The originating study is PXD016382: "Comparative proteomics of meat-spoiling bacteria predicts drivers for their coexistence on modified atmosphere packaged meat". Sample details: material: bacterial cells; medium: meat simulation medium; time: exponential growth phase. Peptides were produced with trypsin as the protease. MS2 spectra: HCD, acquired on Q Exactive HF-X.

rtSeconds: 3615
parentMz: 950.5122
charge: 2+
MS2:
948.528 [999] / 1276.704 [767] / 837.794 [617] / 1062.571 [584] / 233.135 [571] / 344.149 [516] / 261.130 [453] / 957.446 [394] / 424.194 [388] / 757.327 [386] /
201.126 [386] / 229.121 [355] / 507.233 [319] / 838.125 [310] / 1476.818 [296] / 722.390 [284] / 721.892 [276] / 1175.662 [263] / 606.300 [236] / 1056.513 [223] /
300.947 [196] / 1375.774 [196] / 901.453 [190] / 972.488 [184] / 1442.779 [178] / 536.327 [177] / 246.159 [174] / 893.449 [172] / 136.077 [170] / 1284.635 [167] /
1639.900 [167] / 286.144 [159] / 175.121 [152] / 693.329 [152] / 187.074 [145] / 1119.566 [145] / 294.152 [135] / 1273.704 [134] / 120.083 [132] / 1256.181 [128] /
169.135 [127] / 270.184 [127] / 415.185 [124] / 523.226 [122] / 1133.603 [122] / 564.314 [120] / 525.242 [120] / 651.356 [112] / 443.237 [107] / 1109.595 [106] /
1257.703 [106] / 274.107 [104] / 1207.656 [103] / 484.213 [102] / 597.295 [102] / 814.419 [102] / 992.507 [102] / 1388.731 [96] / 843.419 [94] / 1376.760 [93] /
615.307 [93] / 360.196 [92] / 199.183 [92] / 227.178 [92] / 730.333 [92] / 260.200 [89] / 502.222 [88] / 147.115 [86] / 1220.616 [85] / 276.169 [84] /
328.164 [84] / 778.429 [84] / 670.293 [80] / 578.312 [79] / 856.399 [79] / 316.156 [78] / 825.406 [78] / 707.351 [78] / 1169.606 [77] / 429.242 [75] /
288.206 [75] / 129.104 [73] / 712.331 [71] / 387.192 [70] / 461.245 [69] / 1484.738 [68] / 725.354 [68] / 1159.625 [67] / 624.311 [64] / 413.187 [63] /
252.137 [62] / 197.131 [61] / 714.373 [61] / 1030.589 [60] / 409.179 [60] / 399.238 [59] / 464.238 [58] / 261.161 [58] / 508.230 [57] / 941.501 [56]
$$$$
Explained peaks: y1 = 175.12; y2 = 276.17; y4 = 536.33; y5 = 651.36; y8 = 948.53; y9 = 1062.57; y10 = 1175.66; y11 = 1276.70; y12 = 1375.77; y13 = 1476.82; y14 = 1639.90; b2 = 261.13; b3 = 424.19; b4 = 525.24; b5 = 624.31; b6 = 725.35; b2-CH4SO = 197.13; b3-CH4SO = 360.20; b4-CH4SO = 461.25; b4-H2O = 507.23; b5-H2O = 606.30; b6-H2O = 707.35; b10-NH3 = 1119.57; a2 = 233.14; precursor-H2O++ = 941.50; int(SLD) = 316.16; immonium F = 120.08; immonium Y = 136.08
ID: M[Oxidation]IYTVTLNPSLDFITR (prob. 99%)
Mods: oxidation on M1; Elemental formula: C86H138N20O26S; Monoisotopic mass: 1898.9812 Da; Error: +15.1 ppm; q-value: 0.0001